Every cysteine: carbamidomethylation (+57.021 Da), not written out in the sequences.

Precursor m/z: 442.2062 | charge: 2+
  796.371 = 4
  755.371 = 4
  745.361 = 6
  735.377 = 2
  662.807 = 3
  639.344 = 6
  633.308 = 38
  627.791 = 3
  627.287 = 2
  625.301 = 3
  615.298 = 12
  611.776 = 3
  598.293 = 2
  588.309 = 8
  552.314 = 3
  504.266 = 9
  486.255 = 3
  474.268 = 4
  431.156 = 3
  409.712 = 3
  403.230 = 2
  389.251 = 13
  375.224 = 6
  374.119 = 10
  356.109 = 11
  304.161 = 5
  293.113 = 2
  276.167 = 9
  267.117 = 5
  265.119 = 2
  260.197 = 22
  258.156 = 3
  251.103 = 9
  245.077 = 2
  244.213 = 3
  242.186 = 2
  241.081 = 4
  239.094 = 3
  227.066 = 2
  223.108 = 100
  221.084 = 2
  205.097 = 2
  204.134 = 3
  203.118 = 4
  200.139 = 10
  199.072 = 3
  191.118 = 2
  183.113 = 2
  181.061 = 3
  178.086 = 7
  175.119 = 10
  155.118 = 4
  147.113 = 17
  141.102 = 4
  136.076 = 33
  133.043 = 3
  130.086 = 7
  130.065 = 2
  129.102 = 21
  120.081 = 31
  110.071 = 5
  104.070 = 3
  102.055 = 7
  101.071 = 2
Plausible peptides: {"SYEEDLK": "99%"}
Modified residues: none
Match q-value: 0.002
Neutral mass: 882.398 Da
Order taken from the database: none
Assigned peaks: 147.113 [y1] | 260.197 [y2] | 375.224 [y3] | 504.266 [y4] | 633.308 [y5] | 796.371 [y6] | 251.103 [b2] | 129.102 [y1-H2O] | 130.086 [y1-NH3] | 242.186 [y2-H2O] | 486.255 [y4-H2O] | 615.298 [y5-H2O] | 223.108 [a2] | 227.066 [internal-ED-H2O] | 245.077 [internal-ED] | 265.119 [internal-YE-CO] | 293.113 [internal-YE] | 356.109 [internal-EED-H2O] | 374.119 [internal-EED] | 102.055 [immonium E] | 136.076 [immonium Y]
Looks chimeric with: M(+15.99)FNAVER [z=2] - 175.119 [y1] | 304.161 [y2] | 403.230 [y3] | 474.268 [y4] | 588.309 [y5] | 735.377 [y6]

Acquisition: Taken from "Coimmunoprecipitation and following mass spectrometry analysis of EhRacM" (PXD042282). This one is from Entamoeba histolytica HM-1:IMSS. Sample conditions: strain: HM-1:IMSS; material: trophozoites; genotype: empty vector (pEhEx-HA mock); treatment: DSP crosslinking; medium: BIS medium; extract: anti-HA co-immunoprecipitation eluate. The proteins had been digested by trypsin. The instrument used was Orbitrap Fusion Lumos.